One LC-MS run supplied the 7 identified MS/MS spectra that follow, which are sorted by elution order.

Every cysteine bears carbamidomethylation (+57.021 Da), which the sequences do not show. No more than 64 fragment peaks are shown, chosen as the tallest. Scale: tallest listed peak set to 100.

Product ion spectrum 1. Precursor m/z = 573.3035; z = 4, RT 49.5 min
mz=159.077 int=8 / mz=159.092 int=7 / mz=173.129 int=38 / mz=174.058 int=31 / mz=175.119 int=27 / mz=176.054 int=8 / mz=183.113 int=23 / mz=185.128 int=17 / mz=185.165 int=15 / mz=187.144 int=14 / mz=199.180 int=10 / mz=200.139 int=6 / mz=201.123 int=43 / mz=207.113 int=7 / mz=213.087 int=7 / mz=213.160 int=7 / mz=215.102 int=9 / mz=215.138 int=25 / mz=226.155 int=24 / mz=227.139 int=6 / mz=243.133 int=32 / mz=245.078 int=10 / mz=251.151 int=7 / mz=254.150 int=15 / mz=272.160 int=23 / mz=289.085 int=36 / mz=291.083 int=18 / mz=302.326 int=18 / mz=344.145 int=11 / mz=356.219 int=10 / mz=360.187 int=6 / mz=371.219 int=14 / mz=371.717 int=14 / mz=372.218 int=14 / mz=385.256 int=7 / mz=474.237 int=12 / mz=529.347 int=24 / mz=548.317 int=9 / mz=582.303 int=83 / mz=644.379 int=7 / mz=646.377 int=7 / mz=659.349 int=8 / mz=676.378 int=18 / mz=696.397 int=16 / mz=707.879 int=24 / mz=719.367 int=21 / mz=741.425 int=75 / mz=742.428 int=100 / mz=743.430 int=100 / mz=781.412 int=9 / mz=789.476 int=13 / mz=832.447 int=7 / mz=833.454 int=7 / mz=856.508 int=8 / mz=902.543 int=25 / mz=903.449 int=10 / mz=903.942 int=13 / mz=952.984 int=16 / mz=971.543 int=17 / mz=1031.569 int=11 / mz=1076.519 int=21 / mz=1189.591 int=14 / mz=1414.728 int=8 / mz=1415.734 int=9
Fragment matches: a2 at 173.13, y1 at 175.12, b2-18 at 183.11, b2 at 201.12, y3(2+) at 243.13, b3-18 at 254.15, b3 at 272.16, int. VDE at 344.15, y5(2+) at 360.19, y4 at 582.30, y10(2+) at 659.35, int. PKIDEI at 696.40, y11(2+) at 707.88, y5 at 719.37, y12(2+) at 781.41, y6 at 832.45, y6+i at 833.45, y14(2+) at 903.45, y15(2+) at 952.98, y8 at 1076.52, y9 at 1189.59, y11 at 1414.73, y11+i at 1415.73
Match: ISAIVDEFPKIDEIHPFYR as its M+1 isotope
How sure: firm, 99%
Could also be: none close
Order taken from the database: I1-S2, D6-E7, D12-E13, F17-Y18

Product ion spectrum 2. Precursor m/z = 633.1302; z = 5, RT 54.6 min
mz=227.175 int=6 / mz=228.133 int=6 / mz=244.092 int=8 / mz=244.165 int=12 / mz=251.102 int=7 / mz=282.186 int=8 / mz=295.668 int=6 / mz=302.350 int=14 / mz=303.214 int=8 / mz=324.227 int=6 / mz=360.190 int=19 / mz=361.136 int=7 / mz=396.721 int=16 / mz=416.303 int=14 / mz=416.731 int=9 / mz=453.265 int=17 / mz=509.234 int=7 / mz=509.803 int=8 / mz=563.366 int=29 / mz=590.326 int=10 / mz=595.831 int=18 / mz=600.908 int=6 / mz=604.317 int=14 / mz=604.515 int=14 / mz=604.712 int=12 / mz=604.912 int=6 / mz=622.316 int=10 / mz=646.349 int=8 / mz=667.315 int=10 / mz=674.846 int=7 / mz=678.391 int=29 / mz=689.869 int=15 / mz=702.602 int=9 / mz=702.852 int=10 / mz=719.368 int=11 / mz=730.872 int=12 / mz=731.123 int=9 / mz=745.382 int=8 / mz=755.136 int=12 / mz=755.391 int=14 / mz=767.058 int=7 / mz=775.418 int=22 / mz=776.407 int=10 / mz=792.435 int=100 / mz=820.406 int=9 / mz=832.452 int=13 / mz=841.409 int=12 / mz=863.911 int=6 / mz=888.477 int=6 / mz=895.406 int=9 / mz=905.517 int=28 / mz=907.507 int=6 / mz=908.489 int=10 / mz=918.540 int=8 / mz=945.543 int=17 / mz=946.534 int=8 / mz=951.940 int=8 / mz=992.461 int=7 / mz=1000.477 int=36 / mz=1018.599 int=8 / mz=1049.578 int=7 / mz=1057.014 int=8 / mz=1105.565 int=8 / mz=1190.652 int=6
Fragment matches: int. LL at 227.18, int. IN at 228.13, y4(2+) at 282.19, y2 at 303.21, int. PLL at 324.23, int. STGD at 361.14, y6(2+) at 396.72, y3 at 416.30, y7(2+) at 453.27, int. LEHE at 509.23, y8(2+) at 509.80, y4 at 563.37, int. PLLEH at 590.33, y10(2+) at 595.83, y25(5+) at 604.32, y25(5+)+i at 604.52, y25(5+)+2i at 604.71, y25(5+)+3i at 604.91, y11(2+) at 646.35, y5 at 678.39, y12(2+) at 689.87, int. PLLEHE at 719.37, y13-17(2+) at 745.38, y19(3+) at 767.06, y6-17 at 775.42, y6 at 792.44, y7 at 905.52, y8 at 1018.60, y10 at 1190.65
Match: AAPLLEHELLCKDYQSTGDLINDFLKR as its M+2 isotope
How sure: good, 90%
Could also be: none close
Order taken from the database: P3-E8, L9-Q15, G18-D19, K26-R27

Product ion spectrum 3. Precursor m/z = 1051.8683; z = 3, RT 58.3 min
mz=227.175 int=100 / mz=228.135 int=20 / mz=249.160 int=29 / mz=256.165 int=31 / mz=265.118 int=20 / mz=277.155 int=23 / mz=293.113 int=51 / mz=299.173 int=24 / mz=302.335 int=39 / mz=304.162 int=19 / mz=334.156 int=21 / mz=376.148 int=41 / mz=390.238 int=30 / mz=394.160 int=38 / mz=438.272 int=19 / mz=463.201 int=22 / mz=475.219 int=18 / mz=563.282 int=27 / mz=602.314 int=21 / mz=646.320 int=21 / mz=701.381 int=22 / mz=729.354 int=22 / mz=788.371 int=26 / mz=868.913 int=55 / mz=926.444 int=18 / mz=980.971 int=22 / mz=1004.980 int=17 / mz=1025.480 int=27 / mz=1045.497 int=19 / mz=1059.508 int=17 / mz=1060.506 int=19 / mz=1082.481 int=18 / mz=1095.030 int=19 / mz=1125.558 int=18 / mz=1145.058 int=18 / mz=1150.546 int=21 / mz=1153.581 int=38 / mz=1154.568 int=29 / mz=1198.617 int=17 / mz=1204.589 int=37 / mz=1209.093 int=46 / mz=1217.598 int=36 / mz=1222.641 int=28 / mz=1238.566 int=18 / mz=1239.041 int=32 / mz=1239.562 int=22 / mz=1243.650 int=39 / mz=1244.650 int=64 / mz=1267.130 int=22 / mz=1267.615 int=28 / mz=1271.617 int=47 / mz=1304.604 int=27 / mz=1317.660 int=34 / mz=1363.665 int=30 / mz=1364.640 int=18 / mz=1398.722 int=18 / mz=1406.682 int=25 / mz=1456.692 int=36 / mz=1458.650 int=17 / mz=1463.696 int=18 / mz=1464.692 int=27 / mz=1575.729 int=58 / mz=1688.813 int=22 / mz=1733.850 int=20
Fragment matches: b2 at 227.18, int. QGI at 299.17, int. YET-18 at 376.15, b3 at 390.24, int. YET at 394.16, b5-18 at 602.31, y5 at 646.32, b6-18 at 701.38, y12(2+) at 788.37, y17-18(2+) at 1059.51, y19-17(2+) at 1145.06, y19(2+) at 1153.58, y20-17(2+) at 1209.09, y20(2+) at 1217.60, y21(2+) at 1267.13, y22(2+) at 1317.66, y10 at 1363.67, y24(2+) at 1463.70, y12 at 1575.73, y13 at 1688.81
Match: LLYETVQGIQYGVIPDRFNWNHYIDV as its M+1 isotope
How sure: good, 90%
Could also be: none close
Order taken from the database: G8-V13, P15-D16, R17-N21, H22-V26

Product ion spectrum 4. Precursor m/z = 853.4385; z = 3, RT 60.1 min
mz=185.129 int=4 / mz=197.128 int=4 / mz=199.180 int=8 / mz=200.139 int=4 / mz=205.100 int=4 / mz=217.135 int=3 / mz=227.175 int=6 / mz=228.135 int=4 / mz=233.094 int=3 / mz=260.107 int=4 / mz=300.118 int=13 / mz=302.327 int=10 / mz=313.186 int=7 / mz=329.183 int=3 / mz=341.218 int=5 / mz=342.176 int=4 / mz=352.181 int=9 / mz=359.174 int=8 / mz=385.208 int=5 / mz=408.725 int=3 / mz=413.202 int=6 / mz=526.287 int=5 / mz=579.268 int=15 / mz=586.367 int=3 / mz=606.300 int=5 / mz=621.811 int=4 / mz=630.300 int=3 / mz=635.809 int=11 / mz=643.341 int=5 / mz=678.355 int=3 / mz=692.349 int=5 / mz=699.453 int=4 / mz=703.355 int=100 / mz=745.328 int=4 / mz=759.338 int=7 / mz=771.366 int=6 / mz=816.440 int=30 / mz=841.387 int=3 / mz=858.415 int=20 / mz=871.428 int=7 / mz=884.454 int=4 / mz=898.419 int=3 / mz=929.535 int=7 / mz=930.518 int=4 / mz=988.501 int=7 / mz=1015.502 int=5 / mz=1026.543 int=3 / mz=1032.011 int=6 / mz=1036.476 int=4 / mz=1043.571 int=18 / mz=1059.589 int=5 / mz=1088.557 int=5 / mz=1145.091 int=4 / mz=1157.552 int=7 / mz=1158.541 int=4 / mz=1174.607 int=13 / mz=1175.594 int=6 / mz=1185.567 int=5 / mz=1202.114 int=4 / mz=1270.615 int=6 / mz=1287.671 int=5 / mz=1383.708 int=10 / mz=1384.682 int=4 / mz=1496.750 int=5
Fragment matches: int. IL-28 at 199.18, int. NL-28 at 200.14, int. IL at 227.18, int. NL at 228.14, b2 at 260.11, int. PSD at 300.12, int. NLL at 341.22, y7(2+) at 352.18, int. LMN at 359.17, y8(2+) at 408.73, int. DLPS at 413.20, int. PSDIL at 526.29, b10(2+) at 579.27, y6 at 606.30, b5 at 630.30, b11(2+) at 635.81, b12(2+) at 692.35, y7 at 703.36, b6 at 745.33, y8 at 816.44, b7-17 at 841.39, b7 at 858.42, b15(2+) at 871.43, y9 at 929.54, y10-17 at 1026.54, y10 at 1043.57, y11 at 1174.61, b11 at 1270.62, y12 at 1287.67, b12 at 1383.71
Match: VCNKQDLPSDILMNLLPSGVMGR as its M+1 isotope
How sure: firm, 99%
Could also be: none close
Order taken from the database: V1-C2, N3-Q5, P8-D10, S18-R23

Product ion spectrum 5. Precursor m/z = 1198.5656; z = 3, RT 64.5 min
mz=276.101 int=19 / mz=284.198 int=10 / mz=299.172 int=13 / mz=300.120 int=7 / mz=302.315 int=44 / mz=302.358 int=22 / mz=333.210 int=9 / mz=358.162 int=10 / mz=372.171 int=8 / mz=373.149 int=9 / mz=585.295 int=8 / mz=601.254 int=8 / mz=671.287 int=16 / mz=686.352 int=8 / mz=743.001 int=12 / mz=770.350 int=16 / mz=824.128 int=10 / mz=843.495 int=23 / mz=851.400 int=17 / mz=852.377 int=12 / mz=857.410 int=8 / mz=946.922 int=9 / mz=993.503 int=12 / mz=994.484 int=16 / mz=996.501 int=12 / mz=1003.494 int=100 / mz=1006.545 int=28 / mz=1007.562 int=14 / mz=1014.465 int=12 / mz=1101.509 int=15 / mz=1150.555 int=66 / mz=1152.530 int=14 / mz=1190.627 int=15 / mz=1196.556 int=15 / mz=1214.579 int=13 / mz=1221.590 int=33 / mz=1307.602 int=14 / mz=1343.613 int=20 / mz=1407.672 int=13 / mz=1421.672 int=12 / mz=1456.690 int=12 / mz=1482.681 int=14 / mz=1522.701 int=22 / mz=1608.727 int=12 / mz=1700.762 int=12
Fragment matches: int. PSD at 300.12, y3 at 333.21, int. LED at 358.16, int. ELE at 372.17, int. DWA at 373.15, b5 at 601.25, int. PSDEEI at 671.29, b7 at 851.40, y9 at 1003.49, b8 at 1014.47, b9 at 1101.51, y10 at 1150.56, b10-18 at 1196.56, b10 at 1214.58, y11 at 1221.59, b11 at 1343.61, y12 at 1407.67, b12 at 1456.69, y13 at 1522.70, b14 at 1700.76
Match: NQQETHLYSIELEDWALDWAFPSDEEIVSK as its M+1 isotope
How sure: good, 90%
Could also be: none close
Order taken from the database: N1-T5, H6-L7, E13-D14, W15-L17, P22-I27, V28-K30

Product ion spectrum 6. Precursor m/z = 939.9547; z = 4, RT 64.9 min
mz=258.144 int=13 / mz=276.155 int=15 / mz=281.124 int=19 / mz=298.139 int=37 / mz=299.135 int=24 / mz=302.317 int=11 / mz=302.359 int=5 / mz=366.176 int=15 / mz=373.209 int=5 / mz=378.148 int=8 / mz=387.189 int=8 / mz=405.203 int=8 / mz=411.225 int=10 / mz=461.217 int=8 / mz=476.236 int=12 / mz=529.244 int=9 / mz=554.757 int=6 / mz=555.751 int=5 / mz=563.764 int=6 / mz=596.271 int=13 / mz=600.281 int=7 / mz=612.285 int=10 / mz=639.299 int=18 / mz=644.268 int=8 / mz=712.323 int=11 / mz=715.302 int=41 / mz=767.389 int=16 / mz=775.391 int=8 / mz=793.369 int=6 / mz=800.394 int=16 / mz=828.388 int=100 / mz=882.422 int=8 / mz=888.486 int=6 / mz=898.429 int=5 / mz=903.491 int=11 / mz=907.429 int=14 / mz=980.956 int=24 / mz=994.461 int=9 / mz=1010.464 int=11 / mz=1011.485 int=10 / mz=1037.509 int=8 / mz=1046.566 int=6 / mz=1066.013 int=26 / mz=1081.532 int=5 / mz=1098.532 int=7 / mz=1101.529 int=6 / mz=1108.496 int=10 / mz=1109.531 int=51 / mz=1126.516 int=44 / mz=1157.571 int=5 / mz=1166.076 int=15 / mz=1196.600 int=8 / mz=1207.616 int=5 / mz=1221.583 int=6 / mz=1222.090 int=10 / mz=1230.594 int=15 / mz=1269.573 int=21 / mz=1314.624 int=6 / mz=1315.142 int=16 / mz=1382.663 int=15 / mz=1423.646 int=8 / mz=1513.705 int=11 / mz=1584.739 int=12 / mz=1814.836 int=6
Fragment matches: y2-18 at 258.14, y2 at 276.16, int. PSN-18 at 281.12, int. PAE at 298.14, int. PSN at 299.14, b3 at 366.18, y3-18 at 387.19, y3 at 405.20, int. PAEL at 411.23, y4 at 476.24, b4 at 529.24, b10-18(2+) at 554.76, b10(2+) at 563.76, int. PSNPAE at 596.27, b11(2+) at 612.29, y5 at 639.30, b5 at 644.27, b13(2+) at 712.32, b6 at 715.30, y6 at 767.39, a7 at 800.39, b7 at 828.39, y7 at 882.42, y15-18(2+) at 898.43, y15(2+) at 907.43, y16(2+) at 980.96, b9-18 at 994.46, y8 at 1010.46, y17(2+) at 1037.51, y18(2+) at 1066.01, b10-18 at 1108.50, y9 at 1109.53, b10 at 1126.52, y20-17(2+) at 1157.57, y20(2+) at 1166.08, y21-18(2+) at 1221.58, y21-17(2+) at 1222.09, y21(2+) at 1230.59, y10 at 1269.57, y23(2+) at 1314.62, y11 at 1382.66, b13 at 1423.65, y12 at 1513.71, y13 at 1584.74
Match: DLHYDALPSNPAELSGLFTQAMLCVQDKYAEEK as its M+3 isotope
How sure: firm, 99%
Could also be: none close
Order taken from the database: D1-H3, P8-N10, L14-S15, T19-Q20, E32-K33

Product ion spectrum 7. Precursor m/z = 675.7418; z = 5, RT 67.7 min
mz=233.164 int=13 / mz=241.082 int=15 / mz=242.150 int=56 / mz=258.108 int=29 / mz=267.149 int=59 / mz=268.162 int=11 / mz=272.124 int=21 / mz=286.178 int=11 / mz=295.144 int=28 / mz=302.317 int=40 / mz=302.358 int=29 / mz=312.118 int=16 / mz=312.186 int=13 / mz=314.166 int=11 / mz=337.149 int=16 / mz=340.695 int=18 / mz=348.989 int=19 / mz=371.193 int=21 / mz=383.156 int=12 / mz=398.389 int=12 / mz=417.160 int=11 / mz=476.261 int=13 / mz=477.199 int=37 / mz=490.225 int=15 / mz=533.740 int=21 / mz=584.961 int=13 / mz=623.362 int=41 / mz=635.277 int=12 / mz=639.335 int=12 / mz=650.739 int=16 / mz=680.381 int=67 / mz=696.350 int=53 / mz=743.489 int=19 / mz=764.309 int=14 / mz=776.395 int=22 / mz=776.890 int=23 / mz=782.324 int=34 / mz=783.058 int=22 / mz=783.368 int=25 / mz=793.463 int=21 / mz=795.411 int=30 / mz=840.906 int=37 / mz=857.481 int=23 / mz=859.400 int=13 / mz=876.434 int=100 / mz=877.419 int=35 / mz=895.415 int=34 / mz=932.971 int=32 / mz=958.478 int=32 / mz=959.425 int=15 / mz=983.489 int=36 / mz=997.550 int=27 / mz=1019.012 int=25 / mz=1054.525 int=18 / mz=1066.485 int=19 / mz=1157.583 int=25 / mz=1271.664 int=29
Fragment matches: int. LQ at 242.15, int. QE at 258.11, a2 at 267.15, int. LGP at 268.16, int. AEA at 272.12, b2 at 295.14, y5(2+) at 312.19, y6(2+) at 340.70, int. LQE at 371.19, int. SEAE at 417.16, y5 at 623.36, y6 at 680.38, y14(2+) at 776.40, y14(2+)+i at 776.89, b7 at 782.32, y7 at 793.46, y15(2+) at 840.91, y16(2+) at 876.43, b8-18 at 877.42, b8 at 895.42, y17(2+) at 932.97, y18(2+) at 983.49, y9 at 997.55, y19(2+) at 1019.01, y20(2+) at 1054.53, y10 at 1157.58
Match: FFSEAEAILQEAATLAESGHLCGFLGPTHLR as its M+2 isotope
How sure: firm, 98%
Could also be: none close
Order taken from the database: S3-A7, L9-E11, S18-L21, G23-F24, P27-R31

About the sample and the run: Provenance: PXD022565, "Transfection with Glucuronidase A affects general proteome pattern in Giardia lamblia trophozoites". Sample origin: Giardia duodenalis assemblage B. The study tests how stable transfection with a plasmid expressing a foreign gene (E. coli glucuronidase A, GusA, with a puromycin resistance marker) changes the whole proteome of Giardia lamblia WBC6 trophozoites. Untransfected and GusA-transfected trophozoites were compared by label-free shotgun proteomics with three biological replicates each and three repeat injections. Sample conditions: strain: WBC6; material: trophozoites; genotype: wild type (untransfected); medium: modified TYI-S-33. The proteins had been digested by trypsin. Acquisition: HCD on Q Exactive HF.